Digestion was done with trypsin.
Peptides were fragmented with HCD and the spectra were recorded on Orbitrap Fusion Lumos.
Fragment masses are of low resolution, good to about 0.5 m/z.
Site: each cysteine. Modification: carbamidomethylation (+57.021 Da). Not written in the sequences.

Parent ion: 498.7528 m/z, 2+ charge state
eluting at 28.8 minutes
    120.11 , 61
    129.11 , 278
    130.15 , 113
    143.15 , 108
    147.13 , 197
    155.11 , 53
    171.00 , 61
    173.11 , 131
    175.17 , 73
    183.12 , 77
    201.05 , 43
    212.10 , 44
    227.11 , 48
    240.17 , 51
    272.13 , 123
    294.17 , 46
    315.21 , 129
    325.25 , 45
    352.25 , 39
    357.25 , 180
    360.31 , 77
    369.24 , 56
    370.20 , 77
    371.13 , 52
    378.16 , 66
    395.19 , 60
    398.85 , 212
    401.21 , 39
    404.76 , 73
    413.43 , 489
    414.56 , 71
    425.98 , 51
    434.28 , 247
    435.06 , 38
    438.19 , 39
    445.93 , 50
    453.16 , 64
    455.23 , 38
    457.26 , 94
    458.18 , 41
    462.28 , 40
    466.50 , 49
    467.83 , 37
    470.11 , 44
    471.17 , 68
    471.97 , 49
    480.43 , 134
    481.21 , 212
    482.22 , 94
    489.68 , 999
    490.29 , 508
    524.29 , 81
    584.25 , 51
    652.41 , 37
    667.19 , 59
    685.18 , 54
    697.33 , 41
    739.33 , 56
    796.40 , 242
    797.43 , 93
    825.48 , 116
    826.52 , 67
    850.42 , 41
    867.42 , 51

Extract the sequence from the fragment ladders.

The precursor is at m/z 498.7528, its charge is 2+, and its neutral mass is 995.491 Da.

In the y series, reading runs from the C-terminus and begins at water plus a proton (19.018):
y1 147.13: +128.11 = K/Q
y2 294.17: +147.04 = F
y3 395.19: +101.02 = T
y4 524.29: +129.10 = E
y5 652.41: +128.12 = K/Q
y6 739.33: +86.92 = S
y7 796.40: +57.07 = G
y8 867.42: +71.02 = A
The whole peptide (MH+) lies 129.08 above the last y ion, matching E

The spectrum matches EAGSKETFK, whose calculated mass is 995.492 Da. Caveat: nothing in these steps tells K from Q.

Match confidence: 0.99
What each peak is: Imm-F at 120.11, y1-H2O at 129.11, y1 at 147.13, a2 at 173.11, b2-H2O at 183.12, b2 at 201.05, b3-H2O at 240.17, y2 at 294.17, y3-NH3 at 378.16, y3 at 395.19, y7^2+ at 398.85, y8^2+ at 434.28, b5-H2O at 455.23, prec-H2O^2+ at 489.68, y4 at 524.29, b6-H2O at 584.25, y5 at 652.41, y6 at 739.33, y7 at 796.40, y7 13C at 797.43, y8 at 867.42